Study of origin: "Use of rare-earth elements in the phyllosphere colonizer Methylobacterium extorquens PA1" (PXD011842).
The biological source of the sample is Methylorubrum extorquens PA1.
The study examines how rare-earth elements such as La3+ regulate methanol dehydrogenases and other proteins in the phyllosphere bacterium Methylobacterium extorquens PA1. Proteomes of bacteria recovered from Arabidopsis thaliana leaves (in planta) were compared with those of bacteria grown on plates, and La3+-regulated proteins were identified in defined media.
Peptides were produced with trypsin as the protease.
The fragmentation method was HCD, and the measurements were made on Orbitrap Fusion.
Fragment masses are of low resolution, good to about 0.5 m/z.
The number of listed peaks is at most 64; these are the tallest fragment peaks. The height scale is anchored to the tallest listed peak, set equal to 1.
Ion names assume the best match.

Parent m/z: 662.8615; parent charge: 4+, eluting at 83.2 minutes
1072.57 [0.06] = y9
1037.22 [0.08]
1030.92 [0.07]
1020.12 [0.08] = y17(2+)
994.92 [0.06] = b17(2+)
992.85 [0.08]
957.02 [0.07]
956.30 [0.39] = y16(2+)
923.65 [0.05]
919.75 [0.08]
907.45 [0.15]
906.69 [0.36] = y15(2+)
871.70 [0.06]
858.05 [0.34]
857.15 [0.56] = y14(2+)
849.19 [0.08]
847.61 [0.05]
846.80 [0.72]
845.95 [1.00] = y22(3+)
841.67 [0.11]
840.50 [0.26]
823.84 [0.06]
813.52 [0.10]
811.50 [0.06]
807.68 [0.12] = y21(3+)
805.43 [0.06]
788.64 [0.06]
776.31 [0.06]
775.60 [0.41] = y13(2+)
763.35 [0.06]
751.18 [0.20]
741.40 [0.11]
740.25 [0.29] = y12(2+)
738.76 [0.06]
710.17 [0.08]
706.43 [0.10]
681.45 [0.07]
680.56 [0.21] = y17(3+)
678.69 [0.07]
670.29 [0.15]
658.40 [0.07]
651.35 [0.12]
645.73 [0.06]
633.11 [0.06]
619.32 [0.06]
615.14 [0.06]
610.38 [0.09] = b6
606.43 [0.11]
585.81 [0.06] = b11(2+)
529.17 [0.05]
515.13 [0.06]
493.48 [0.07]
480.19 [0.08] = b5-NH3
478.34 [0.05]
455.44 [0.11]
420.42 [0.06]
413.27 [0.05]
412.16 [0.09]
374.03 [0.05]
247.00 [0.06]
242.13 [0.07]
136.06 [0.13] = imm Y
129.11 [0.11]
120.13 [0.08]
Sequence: IN(+0.98)GNPIKVVYAYSRPEWTALVTR
Probability correct: 0.85
Molecular formula: C122H190N32O34
Monoisotopic mass: 2647.4122 Da
Matched intensity: 44%
Cleavages seen: 10 of 22
Precursor neutral mass: 2647.417 Da